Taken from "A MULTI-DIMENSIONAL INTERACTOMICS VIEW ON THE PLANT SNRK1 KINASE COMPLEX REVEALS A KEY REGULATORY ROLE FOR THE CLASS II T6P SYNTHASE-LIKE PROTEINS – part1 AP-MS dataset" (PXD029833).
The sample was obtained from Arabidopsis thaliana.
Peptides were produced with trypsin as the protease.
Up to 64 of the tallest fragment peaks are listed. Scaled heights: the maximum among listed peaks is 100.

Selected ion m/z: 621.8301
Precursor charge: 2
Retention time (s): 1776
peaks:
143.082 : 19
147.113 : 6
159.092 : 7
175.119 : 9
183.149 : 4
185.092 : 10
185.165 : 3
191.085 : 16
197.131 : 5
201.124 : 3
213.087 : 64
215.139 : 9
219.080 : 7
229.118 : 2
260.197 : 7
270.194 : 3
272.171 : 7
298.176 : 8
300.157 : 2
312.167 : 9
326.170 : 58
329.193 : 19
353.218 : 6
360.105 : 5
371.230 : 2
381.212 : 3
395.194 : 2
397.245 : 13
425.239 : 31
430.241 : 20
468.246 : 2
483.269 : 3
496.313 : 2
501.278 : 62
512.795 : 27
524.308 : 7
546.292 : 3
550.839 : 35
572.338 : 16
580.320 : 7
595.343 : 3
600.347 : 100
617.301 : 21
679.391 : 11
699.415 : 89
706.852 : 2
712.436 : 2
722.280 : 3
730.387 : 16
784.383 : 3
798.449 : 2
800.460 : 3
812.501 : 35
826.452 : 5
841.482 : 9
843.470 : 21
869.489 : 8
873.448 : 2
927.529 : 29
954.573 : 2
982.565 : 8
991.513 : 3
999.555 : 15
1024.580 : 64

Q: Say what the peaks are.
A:
175.119: y1
329.193: y3
430.241: y4
501.278: y5
600.347: y6
699.415: y7
812.501: y8
927.529: y9
1024.580: y10
512.795: y10^2
219.080: b2
312.167: y3-NH3
483.269: y5-H2O
191.085: a2
185.092: internal PD-CO
201.124: internal DI-CO
213.087: internal PD
229.118: internal DI
326.170: internal PDI
371.230: internal VVAT
425.239: internal PDIV
524.308: internal PDIVV
595.343: internal PDIVVA

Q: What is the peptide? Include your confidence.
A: SMPDIVVATPGR
Confidence: 0.99

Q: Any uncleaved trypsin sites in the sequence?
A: The peptide contains none.

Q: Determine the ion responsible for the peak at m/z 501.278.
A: m/z 501.278 is due to y5, that is, the last 5 residues (ATPGR), charge 1+.